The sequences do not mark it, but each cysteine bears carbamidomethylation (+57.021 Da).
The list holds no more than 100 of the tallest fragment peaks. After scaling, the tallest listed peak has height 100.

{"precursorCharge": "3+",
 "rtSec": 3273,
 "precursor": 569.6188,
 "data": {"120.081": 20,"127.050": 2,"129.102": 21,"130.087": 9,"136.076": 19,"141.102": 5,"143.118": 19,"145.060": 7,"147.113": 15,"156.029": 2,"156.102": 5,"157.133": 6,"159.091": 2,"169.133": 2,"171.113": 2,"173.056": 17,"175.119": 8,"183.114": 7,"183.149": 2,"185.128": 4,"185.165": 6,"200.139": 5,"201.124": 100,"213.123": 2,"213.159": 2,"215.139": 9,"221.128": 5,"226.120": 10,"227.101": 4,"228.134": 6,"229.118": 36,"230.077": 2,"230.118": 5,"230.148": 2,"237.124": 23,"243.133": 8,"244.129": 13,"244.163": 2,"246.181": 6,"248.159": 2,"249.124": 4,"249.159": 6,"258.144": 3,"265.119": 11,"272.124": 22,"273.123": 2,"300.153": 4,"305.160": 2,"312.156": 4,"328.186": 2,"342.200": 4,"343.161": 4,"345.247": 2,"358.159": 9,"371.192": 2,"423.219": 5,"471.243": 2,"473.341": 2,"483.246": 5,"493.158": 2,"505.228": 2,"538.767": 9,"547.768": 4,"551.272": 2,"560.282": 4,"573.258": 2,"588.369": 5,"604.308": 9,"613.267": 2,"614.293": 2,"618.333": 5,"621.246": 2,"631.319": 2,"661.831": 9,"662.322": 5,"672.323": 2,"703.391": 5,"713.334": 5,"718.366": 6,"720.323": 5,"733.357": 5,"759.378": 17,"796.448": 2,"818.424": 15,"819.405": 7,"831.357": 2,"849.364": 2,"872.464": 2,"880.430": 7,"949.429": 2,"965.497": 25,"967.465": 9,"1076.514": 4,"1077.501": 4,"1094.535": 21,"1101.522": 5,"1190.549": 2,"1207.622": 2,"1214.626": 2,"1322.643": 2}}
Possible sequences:
#1 DGVIDIEFDDDKVVK | 99%
PTMs: none
Share of listed intensity explained: 40%
Bonds covered: 13 of 14
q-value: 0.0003
Neutral mass: 1705.835 Da
Residues whose order the peaks leave open: D1-G2
Identified fragments:
mz,ion
147.113,y1
246.181,y2
345.247,y3
473.341,y4
588.369,y5
703.391,y6
818.424,y7
965.497,y8
483.246,y8++
1094.535,y9
547.768,y9++
1207.622,y10
604.308,y10++
1322.643,y11
661.831,y11++
718.366,y12++
173.056,b2
272.124,b3
129.102,y1-H2O
130.087,y1-NH3
1076.514,y9-H2O
1077.501,y9-NH3
538.767,y9-H2O++
759.378,y13-NH3++
145.060,a2
244.129,a3
328.186,int VID
342.200,int IDI
358.159,int DIE
471.243,int IDIE
493.158,int FDDD
505.228,int DIEF
120.081,imm(F)

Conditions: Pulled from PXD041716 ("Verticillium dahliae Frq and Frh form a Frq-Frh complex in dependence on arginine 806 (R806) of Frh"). Organism(s): Verticillium dahliae JR2. Conditions of this sample: strain: JR2; material: mycelium; medium: simulated xylem medium (liquid); time: 2 days. For digestion, trypsin was used. MS/MS on Q Exactive HF, fragmentation by HCD.